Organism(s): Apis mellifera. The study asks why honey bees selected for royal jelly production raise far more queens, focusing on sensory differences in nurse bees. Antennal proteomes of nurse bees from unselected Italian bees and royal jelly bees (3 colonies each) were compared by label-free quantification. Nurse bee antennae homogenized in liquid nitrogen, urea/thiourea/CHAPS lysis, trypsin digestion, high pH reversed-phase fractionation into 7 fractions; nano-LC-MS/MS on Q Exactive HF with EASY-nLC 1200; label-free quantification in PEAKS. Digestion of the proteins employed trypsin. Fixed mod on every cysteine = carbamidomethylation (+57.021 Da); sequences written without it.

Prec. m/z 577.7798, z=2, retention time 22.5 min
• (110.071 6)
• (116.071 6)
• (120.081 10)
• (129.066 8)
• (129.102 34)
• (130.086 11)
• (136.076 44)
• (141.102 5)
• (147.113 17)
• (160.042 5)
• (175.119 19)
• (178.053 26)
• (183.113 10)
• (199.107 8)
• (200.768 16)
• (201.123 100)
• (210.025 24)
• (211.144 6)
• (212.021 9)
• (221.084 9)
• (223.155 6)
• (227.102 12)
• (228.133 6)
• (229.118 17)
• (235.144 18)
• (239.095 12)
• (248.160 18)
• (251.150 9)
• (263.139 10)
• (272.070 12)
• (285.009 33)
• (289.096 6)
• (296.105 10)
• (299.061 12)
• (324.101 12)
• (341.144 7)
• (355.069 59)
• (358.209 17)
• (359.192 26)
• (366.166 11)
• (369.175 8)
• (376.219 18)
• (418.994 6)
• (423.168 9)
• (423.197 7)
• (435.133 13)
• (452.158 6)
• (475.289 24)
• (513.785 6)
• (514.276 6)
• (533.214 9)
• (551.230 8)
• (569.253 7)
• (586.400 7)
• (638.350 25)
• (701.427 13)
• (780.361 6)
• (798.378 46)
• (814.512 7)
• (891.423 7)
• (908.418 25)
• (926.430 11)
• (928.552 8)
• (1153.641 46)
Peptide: DLQCYVQTK
Certainty: secure, 99%
Formula: C49H79N13O17S
Theoretical neutral mass: 1153.5438 Da
Precursor error: +1.1 ppm
Protein match: LOW QUALITY PROTEIN: nidogen-2 (LOC408797, A0A7M7L2C4)
Location: 428-436
Taxon: Apis mellifera
Neutral mass: 1153.545 Da
Order not fixed by the main ion series: D1-L2
Peak labels:
• (110.071 6) unassigned
• (116.071 6) unassigned
• (120.081 10) unassigned
• (129.066 8) unassigned
• (129.102 34) y1-H2O
• (130.086 11) y1-NH3
• (136.076 44) immonium Y
• (141.102 5) unassigned
• (147.113 17) y1
• (160.042 5) unassigned
• (175.119 19) unassigned
• (178.053 26) unassigned
• (183.113 10) unassigned
• (199.107 8) unassigned
• (200.768 16) unassigned
• (201.123 100) a2
• (210.025 24) unassigned
• (211.144 6) unassigned
• (212.021 9) unassigned
• (221.084 9) unassigned
• (223.155 6) unassigned
• (227.102 12) unassigned
• (228.133 6) unassigned
• (229.118 17) b2
• (235.144 18) unassigned
• (239.095 12) unassigned
• (248.160 18) y2
• (251.150 9) unassigned
• (263.139 10) unassigned
• (272.070 12) unassigned
• (285.009 33) unassigned
• (289.096 6) unassigned
• (296.105 10) unassigned
• (299.061 12) unassigned
• (324.101 12) unassigned
• (341.144 7) unassigned
• (355.069 59) unassigned
• (358.209 17) y3-H2O
• (359.192 26) y3-NH3
• (366.166 11) unassigned
• (369.175 8) unassigned
• (376.219 18) y3
• (418.994 6) unassigned
• (423.168 9) internal CYV
• (423.197 7) unassigned
• (435.133 13) unassigned
• (452.158 6) internal QCY
• (475.289 24) y4
• (513.785 6) unassigned
• (514.276 6) unassigned
• (533.214 9) unassigned
• (551.230 8) internal QCYV
• (569.253 7) unassigned
• (586.400 7) unassigned
• (638.350 25) y5
• (701.427 13) unassigned
• (780.361 6) y6-H2O
• (798.378 46) y6
• (814.512 7) unassigned
• (891.423 7) unassigned
• (908.418 25) unassigned
• (926.430 11) y7
• (928.552 8) unassigned
• (1153.641 46) unassigned